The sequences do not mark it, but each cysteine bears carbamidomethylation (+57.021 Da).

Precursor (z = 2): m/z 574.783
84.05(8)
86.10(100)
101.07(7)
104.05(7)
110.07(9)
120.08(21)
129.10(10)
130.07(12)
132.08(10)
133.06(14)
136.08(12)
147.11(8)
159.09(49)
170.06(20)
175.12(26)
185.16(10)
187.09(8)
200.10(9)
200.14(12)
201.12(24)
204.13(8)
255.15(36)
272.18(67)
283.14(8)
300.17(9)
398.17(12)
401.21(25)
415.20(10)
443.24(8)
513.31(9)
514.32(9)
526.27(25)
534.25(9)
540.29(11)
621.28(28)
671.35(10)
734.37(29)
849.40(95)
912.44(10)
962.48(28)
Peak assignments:
84.05,imm E-H2O
86.10,imm L/I
159.09,imm W
175.12,y1
201.12,int(LS)
272.18,a2
300.17,b2
415.20,b3
534.25,y4
621.28,y5
734.37,y6
849.40,y7
962.48,y8
Leading candidate: WLDLSTEER [secure]
Theoretical neutral mass: 1147.5510 Da; Explained intensity: 59%; Bonds covered: 6 of 8; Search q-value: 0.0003; Organism: Synechocystis sp.

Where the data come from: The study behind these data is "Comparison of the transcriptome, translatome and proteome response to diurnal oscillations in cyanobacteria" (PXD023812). The sample was obtained from Synechocystis sp. PCC 6803 substr. GT-I. Experimental condition: strain: PCC 6803 substrain GT-I; material: cells; medium: BG-11; setting: turbidostat photobioreactor, artificial day-night light regime, 7% CO2. Proteins were digested with trypsin. Fragment spectra were generated by HCD and measured on Q Exactive HF.